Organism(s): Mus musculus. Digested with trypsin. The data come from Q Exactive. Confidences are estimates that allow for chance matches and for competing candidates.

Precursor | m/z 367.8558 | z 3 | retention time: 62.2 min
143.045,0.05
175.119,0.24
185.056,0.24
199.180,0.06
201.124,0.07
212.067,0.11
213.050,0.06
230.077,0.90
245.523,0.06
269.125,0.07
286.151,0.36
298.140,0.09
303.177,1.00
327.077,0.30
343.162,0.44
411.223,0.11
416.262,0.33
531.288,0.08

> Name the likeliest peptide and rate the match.
DNLIDDLQR, very high, 99%

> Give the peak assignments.
175.12 (y1+); 212.07 (b2-H2O+); 213.05 (b2-NH3+); 230.08 (b2+); 286.15 (y2-NH3+); 303.18 (y2+); 343.16 (b3+); 416.26 (y3+); 531.29 (y4+)

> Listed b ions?
b2 and b3.